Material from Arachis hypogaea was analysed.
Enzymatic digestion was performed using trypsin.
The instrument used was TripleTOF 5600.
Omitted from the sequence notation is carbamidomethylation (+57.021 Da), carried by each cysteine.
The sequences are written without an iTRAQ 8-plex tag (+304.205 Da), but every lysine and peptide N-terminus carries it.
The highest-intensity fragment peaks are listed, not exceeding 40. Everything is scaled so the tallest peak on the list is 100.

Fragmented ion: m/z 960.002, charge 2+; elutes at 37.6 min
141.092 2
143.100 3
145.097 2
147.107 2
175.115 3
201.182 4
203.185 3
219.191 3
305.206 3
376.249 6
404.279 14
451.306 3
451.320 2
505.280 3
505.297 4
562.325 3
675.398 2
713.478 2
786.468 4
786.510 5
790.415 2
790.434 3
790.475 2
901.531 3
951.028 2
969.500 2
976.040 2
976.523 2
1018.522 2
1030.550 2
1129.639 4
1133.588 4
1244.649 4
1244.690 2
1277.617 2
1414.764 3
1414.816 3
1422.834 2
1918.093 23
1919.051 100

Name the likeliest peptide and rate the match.
AEGLDVEDSGLAALVR
Reliability: 99%

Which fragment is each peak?
786.468 -> y8+; 1030.550 -> y10+; 1129.639 -> y11+; 1244.649 -> y12+; 1414.764 -> y14+; 376.249 -> b1+; 505.297 -> b2+; 562.325 -> b3+; 675.398 -> b4+; 790.434 -> b5+; 1018.522 -> b7+; 1277.617 -> b10+; 951.028 -> precursor-H2O++; 1919.051 -> precursor+